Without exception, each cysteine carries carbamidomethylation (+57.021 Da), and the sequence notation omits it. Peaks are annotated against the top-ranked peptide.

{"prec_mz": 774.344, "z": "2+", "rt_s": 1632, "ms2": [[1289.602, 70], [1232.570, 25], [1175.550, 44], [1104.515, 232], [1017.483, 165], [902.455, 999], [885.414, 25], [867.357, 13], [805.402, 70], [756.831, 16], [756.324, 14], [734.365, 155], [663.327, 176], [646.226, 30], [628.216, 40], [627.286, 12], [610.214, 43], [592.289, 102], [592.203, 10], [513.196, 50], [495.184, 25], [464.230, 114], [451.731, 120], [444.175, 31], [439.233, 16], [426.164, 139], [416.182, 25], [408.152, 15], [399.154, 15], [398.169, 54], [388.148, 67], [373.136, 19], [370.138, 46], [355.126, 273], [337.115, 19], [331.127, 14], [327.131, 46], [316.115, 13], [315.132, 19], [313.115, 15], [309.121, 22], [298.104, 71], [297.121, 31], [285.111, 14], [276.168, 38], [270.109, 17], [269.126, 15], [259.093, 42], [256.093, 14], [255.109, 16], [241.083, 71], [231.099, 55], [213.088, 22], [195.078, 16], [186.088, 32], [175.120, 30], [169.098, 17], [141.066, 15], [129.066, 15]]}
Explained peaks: 902.455 [y9], 355.126 [b4-18], 1104.515 [y11], 663.327 [y6], 1017.483 [y10], 734.365 [y7], 426.164 [b5-18], 451.731 [y9^2+], 464.230 [y4], 592.289 [y5], 241.083 [b2-18], 298.104 [b3-18], 1289.602 [y14], 805.402 [y8], 231.099 [a2], 513.196 [b6-18], 1175.550 [y12], 259.093 [b2], 276.168 [y2], 186.088 [internal QG], 444.175 [b5], 175.120 [y1], 416.182 [a5], 1232.570 [y13], 213.088 [internal DP], 373.136 [b4], 315.132 [internal EGGA], 169.098 [internal PA], 439.233 [internal PAAAQ], 129.066 [internal GA], 331.127 [internal GASD], 316.115 [b3], 867.357 [b10-18]
Rank 1: EEGGASDPAAAQGMTR
Est. probability: 99%
Next best: none
PTMs: none; Calculated mass: 1546.6682 Da; Explained intensity: 83%; Backbone bonds with an ion: 13 of 15; Organism: Homo sapiens; Order not fixed by the main ion series: G13-M14

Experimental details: Taxon: Homo sapiens. Proteins were subjected to digestion with trypsin. Which fragmentation method? HCD.